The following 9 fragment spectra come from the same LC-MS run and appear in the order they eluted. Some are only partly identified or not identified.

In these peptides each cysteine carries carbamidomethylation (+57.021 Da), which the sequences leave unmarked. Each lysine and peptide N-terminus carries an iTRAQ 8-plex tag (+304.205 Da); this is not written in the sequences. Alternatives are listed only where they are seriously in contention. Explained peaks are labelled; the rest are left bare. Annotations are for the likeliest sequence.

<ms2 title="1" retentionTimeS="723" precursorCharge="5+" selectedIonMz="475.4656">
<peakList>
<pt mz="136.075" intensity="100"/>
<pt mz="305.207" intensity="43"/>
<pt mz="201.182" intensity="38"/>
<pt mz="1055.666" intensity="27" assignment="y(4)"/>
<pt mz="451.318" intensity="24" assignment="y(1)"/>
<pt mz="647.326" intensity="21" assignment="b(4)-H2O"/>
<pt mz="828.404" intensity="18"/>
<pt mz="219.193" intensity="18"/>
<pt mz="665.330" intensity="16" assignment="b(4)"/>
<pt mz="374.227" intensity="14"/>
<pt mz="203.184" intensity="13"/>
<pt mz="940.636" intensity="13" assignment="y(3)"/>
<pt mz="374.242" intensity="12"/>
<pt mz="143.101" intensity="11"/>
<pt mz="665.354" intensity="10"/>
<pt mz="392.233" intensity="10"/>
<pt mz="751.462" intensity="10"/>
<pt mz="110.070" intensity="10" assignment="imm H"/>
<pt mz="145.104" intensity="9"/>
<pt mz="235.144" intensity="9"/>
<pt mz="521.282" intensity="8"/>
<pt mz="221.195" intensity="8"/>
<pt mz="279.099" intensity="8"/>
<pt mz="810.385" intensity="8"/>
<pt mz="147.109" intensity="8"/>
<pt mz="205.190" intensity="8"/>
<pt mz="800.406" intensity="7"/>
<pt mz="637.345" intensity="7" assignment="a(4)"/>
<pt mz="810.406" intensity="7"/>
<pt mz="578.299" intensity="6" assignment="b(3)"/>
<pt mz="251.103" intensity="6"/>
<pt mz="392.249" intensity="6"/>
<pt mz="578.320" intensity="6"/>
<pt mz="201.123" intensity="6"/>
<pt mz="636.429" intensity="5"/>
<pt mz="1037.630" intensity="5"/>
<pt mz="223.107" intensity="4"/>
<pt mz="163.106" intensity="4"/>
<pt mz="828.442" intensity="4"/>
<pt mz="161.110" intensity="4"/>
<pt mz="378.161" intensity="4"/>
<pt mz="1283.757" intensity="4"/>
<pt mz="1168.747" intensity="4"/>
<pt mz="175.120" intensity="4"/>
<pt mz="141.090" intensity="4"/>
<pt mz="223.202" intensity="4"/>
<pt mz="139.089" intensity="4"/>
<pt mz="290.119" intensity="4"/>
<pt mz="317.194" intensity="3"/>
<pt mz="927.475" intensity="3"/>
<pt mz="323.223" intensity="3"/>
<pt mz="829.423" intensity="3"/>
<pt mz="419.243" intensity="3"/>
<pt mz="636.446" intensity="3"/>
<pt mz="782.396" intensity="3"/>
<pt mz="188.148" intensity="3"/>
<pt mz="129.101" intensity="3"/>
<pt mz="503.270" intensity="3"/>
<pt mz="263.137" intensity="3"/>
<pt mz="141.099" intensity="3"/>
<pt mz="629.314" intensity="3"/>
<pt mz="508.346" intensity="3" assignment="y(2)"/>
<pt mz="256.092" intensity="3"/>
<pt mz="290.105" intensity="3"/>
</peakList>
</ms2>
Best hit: ADSSSHVTTQDKGK, likely

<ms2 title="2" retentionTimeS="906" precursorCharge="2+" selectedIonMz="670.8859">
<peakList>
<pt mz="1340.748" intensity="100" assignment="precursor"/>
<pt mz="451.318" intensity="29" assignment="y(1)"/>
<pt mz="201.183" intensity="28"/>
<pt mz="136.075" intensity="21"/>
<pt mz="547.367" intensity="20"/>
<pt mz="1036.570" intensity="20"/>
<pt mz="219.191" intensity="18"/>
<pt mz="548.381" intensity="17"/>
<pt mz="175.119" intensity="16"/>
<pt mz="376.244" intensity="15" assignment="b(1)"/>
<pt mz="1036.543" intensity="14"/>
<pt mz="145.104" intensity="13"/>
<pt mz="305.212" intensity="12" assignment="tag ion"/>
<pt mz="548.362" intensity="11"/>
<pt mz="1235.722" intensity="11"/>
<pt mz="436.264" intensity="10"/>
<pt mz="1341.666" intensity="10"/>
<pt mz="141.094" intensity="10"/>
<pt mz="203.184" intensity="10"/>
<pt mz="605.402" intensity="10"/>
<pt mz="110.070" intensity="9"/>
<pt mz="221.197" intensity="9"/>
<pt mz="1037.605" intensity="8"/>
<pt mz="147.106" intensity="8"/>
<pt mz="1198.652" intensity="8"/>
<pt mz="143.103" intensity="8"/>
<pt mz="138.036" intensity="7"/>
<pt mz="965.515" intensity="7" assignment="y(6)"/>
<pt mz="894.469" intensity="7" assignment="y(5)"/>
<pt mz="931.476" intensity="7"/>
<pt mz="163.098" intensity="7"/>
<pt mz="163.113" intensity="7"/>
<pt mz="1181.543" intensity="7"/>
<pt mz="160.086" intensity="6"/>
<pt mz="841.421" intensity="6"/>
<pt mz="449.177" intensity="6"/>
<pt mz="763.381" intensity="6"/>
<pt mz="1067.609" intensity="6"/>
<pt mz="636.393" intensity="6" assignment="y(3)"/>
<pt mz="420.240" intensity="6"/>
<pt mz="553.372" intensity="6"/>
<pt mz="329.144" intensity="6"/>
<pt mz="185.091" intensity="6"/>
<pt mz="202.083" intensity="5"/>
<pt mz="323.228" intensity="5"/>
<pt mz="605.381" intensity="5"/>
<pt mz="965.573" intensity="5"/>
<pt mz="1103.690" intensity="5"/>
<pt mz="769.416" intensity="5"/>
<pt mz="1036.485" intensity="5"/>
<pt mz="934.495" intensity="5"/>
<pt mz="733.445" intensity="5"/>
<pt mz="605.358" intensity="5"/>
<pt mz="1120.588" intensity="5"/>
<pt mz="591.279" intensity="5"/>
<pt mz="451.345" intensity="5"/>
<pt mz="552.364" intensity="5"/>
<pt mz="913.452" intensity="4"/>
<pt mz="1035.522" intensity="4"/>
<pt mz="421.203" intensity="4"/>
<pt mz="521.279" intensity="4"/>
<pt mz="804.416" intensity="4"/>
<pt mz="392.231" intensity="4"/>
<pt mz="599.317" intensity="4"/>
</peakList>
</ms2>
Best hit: AAEENAK, toss-up

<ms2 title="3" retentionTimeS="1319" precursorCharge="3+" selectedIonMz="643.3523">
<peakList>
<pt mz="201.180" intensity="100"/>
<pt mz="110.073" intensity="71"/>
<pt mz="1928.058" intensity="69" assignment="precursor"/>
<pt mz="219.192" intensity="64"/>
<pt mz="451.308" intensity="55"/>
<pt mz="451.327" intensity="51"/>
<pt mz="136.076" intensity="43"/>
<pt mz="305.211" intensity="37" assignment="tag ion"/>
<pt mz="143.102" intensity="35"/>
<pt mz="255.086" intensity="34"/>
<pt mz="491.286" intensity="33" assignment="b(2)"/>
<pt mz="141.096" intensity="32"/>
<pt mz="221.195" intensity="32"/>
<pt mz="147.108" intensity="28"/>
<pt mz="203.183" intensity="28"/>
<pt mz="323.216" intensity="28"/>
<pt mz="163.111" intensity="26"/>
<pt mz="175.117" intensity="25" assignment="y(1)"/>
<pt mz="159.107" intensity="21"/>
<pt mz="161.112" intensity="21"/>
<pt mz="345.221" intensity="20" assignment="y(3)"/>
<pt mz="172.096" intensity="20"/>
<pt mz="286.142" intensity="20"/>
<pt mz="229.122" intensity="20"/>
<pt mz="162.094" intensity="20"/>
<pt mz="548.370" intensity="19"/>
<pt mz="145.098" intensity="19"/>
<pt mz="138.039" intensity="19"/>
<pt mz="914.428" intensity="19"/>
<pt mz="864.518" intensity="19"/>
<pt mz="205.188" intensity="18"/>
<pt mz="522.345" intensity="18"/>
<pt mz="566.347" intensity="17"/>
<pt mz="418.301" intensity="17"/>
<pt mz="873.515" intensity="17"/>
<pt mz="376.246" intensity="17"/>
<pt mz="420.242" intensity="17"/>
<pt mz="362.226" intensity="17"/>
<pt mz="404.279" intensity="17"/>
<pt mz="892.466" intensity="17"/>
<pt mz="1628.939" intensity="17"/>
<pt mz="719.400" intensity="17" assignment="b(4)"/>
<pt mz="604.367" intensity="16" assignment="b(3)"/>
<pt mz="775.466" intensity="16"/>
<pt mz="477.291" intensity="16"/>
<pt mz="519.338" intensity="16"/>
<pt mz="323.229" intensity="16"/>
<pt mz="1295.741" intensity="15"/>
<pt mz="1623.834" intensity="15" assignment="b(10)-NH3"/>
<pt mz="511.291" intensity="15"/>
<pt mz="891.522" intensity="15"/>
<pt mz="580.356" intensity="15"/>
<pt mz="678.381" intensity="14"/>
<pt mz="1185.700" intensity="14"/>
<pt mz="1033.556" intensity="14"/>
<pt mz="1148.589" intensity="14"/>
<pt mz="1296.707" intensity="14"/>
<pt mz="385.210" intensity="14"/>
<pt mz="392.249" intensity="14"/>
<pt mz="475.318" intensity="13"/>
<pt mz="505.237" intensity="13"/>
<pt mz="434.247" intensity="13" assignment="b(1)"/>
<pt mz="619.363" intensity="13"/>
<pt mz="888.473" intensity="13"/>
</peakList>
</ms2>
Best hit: EGIDEEKSSGLR, long shot

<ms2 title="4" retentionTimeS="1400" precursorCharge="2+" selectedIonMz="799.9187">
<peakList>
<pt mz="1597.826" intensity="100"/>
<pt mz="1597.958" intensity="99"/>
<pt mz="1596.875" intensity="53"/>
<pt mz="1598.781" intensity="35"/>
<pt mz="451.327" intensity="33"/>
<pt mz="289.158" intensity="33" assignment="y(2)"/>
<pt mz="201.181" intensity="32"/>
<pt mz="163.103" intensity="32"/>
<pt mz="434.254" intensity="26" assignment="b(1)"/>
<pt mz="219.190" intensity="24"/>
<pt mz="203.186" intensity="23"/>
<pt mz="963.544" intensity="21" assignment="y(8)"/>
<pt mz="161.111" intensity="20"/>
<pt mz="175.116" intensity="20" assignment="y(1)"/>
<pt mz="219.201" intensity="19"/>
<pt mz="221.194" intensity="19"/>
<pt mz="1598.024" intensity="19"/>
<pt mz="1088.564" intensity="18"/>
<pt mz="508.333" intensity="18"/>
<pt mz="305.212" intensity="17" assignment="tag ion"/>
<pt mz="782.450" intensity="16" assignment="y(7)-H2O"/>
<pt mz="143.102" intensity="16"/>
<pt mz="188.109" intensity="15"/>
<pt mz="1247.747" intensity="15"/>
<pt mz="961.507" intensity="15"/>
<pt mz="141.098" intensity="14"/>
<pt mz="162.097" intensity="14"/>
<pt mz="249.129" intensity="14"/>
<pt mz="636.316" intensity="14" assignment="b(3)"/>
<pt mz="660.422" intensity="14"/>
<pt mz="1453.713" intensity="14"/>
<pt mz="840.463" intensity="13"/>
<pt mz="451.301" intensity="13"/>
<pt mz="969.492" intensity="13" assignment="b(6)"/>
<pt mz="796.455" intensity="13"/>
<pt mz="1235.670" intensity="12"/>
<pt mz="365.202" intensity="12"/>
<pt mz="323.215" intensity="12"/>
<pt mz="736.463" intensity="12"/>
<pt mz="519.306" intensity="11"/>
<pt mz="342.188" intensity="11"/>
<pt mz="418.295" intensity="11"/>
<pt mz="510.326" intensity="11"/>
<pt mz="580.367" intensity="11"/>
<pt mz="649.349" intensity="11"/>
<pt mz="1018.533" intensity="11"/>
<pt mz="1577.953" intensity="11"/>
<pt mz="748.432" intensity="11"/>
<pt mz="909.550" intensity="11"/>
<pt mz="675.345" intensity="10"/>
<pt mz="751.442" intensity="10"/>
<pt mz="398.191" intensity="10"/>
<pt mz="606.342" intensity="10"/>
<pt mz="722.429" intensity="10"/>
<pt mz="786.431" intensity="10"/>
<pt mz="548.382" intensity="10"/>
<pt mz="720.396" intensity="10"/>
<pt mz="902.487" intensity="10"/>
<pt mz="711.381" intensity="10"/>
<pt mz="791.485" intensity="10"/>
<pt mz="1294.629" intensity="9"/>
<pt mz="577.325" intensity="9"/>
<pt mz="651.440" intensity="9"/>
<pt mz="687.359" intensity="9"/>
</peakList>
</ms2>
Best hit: ESDYAVLLDNR, long shot / EDSYYWK, long shot

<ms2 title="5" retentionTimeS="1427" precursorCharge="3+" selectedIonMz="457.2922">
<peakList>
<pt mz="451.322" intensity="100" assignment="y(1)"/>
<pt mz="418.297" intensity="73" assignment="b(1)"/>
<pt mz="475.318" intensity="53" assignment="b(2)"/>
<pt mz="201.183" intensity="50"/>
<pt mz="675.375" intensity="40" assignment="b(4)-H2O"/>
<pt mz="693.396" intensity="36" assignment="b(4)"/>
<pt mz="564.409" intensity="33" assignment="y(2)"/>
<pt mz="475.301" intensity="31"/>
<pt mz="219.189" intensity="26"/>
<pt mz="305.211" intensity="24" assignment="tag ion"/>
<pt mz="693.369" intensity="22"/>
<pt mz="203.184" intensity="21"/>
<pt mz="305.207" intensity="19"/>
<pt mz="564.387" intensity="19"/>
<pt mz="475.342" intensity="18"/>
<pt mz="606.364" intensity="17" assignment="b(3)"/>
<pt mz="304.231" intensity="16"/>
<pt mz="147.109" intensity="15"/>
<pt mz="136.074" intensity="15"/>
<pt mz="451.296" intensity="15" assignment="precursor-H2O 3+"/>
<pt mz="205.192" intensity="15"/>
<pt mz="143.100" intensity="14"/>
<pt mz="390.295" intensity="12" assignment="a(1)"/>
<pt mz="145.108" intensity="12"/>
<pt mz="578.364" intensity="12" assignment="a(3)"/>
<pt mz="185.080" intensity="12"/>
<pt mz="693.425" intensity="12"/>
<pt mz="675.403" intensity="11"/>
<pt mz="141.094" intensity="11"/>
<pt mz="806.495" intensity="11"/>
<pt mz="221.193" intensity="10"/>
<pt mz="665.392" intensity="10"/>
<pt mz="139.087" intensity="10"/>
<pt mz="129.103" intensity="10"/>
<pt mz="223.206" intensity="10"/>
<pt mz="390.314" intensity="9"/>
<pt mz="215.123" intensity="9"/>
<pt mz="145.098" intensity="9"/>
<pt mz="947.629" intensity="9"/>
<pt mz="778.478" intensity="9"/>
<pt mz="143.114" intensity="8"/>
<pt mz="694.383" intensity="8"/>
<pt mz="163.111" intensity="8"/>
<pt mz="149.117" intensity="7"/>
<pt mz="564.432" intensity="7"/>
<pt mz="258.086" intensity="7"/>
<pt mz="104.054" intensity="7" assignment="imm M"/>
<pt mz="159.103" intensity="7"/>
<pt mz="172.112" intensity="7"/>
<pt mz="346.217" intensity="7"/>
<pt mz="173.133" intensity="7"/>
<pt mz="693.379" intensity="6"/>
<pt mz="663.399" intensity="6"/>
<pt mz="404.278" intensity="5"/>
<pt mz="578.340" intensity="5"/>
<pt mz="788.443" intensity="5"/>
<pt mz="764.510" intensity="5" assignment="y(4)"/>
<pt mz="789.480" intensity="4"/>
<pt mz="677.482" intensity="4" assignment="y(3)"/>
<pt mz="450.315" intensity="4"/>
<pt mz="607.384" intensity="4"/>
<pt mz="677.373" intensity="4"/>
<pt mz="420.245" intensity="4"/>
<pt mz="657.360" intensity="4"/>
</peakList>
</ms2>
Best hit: LGMSLLK, toss-up / IGMSILK, long shot

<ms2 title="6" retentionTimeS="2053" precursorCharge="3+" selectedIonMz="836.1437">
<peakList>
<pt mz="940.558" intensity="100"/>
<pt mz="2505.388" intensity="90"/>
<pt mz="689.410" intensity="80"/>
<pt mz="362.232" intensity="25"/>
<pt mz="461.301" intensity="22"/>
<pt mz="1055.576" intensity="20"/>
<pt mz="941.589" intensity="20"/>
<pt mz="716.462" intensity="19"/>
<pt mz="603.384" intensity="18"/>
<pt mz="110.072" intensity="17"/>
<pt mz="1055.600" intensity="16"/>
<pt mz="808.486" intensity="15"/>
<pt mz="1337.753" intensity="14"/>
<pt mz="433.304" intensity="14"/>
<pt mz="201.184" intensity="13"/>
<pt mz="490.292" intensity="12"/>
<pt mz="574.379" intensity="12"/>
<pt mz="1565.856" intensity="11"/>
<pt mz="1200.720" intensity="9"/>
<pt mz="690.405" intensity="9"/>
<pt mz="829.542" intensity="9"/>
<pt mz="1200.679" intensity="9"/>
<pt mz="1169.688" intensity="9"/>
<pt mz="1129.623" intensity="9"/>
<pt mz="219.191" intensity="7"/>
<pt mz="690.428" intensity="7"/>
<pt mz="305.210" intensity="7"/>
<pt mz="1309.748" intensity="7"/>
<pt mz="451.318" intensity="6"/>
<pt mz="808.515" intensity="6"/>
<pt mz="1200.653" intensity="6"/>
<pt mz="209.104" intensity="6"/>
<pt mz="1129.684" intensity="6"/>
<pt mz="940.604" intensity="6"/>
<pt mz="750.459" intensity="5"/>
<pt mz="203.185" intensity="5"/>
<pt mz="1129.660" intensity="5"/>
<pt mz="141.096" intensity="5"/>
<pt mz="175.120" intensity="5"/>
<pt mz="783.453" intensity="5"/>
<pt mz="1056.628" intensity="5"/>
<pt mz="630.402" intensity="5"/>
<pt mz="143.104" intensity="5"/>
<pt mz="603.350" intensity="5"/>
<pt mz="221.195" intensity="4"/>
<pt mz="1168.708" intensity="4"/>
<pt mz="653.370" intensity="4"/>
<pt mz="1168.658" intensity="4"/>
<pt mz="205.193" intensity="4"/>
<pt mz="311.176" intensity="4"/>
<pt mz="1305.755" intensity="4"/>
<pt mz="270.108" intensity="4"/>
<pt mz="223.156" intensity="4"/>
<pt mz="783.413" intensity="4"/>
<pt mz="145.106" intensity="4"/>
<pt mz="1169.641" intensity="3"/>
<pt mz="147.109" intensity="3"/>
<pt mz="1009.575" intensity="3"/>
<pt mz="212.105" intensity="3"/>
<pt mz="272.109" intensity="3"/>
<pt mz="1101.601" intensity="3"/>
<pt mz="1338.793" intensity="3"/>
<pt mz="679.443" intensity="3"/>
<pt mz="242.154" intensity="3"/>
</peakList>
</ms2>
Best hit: no reliable match

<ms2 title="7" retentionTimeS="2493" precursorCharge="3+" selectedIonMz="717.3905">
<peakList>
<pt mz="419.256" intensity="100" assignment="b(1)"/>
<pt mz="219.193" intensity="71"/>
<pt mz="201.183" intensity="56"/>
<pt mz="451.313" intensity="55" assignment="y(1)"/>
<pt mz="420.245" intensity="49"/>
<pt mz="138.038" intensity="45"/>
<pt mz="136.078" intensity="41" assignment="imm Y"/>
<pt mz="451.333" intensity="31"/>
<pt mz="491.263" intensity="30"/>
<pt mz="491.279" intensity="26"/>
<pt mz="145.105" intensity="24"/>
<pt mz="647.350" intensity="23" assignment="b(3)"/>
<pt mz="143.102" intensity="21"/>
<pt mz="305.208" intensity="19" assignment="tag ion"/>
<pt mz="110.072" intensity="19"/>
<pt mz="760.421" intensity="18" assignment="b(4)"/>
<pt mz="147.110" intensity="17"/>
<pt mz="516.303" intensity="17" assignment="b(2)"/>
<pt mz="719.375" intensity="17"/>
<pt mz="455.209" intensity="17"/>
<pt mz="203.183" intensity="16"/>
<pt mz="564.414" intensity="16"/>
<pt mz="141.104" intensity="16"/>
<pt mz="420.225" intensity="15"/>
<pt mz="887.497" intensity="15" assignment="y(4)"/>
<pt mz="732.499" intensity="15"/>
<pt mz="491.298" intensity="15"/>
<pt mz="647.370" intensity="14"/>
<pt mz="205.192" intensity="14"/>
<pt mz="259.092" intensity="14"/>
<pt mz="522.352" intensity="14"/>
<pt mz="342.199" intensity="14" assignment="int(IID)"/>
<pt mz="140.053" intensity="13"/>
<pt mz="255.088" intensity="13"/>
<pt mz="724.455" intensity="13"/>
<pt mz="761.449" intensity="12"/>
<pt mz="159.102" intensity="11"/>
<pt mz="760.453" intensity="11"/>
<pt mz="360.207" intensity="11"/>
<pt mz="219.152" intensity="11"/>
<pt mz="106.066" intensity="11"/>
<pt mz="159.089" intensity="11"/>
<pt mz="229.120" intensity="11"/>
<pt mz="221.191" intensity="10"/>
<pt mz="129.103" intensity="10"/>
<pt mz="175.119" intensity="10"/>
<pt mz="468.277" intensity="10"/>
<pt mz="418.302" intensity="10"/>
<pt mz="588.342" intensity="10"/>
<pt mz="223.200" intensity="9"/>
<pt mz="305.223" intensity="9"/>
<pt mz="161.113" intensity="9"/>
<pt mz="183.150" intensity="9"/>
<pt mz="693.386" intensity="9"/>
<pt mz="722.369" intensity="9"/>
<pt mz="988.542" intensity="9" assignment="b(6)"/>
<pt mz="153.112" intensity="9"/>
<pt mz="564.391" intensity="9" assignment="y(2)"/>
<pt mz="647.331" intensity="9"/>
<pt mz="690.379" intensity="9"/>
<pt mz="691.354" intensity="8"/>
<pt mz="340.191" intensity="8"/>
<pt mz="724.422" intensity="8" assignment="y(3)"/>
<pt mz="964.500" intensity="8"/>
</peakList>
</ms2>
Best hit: NPMIIDQFYCLK, near certain
Mods: only the fixed ones; Calculated mass: 2149.1525 Da; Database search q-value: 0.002

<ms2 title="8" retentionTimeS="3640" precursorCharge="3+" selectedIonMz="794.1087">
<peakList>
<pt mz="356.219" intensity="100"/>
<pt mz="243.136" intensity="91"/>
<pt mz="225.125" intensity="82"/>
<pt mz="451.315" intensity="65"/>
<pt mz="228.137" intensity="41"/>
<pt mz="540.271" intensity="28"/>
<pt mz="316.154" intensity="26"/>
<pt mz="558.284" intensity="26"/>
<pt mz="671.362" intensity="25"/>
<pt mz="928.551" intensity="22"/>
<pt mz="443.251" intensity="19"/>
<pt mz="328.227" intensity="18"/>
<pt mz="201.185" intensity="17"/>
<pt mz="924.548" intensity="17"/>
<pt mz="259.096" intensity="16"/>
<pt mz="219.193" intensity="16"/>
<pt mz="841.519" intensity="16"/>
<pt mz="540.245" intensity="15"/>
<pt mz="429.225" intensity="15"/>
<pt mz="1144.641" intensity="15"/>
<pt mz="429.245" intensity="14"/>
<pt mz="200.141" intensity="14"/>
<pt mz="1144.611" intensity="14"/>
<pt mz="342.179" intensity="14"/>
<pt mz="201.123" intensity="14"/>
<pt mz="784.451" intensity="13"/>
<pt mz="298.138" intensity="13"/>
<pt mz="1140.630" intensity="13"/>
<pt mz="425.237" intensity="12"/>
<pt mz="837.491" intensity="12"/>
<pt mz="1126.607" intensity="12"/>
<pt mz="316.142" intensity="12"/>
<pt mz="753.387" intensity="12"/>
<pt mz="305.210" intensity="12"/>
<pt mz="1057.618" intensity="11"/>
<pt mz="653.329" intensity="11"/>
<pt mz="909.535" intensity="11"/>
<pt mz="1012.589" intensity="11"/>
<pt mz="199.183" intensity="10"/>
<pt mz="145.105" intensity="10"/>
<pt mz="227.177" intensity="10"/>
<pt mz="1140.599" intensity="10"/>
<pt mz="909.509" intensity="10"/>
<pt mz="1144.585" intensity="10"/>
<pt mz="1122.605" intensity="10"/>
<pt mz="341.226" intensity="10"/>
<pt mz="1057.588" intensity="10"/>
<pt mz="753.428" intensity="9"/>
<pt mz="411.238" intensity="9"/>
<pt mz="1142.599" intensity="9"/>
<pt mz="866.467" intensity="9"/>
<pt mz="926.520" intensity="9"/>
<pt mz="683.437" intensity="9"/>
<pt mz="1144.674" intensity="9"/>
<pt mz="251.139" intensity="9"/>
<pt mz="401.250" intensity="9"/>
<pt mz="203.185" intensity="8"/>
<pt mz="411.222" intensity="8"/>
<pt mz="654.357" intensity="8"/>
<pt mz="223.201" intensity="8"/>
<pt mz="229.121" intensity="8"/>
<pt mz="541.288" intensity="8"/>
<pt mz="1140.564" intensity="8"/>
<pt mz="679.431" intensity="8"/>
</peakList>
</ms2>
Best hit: not identified

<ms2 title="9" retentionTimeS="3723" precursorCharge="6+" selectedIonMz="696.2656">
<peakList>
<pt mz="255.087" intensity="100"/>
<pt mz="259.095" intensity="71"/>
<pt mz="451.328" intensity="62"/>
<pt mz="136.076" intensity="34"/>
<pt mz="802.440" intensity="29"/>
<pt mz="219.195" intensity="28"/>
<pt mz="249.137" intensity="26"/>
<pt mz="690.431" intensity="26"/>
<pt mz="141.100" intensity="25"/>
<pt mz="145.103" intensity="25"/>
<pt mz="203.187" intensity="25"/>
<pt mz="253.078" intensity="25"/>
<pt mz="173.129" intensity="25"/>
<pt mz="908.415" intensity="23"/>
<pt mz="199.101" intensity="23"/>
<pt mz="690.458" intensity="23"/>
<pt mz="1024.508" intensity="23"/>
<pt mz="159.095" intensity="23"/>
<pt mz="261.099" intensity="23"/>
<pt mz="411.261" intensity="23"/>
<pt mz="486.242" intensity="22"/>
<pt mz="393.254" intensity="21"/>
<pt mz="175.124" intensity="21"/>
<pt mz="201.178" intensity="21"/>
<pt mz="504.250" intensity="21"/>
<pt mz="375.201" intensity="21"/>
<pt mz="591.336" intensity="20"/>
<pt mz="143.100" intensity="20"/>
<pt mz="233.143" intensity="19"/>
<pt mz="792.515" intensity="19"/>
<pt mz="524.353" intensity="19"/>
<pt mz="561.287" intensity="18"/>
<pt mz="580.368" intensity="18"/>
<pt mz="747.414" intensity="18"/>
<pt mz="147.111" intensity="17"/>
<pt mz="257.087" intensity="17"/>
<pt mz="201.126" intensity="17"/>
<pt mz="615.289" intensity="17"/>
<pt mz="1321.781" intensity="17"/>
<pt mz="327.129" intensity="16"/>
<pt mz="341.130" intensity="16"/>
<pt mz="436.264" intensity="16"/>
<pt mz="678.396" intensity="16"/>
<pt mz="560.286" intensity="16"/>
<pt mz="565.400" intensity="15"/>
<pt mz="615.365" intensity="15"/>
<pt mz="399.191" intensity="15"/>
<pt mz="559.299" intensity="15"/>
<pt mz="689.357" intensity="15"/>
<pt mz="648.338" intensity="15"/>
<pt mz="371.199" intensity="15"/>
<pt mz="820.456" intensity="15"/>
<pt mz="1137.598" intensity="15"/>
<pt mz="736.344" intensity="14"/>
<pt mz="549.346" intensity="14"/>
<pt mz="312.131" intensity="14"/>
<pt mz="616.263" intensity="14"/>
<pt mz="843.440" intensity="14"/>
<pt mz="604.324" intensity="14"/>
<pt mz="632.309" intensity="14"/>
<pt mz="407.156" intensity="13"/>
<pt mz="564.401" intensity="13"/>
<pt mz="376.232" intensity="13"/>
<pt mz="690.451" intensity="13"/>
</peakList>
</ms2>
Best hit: not identified

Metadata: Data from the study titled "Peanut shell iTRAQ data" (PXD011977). The sample was taken from Arachis hypogaea. Proteolysis: trypsin. MS used: TripleTOF 5600.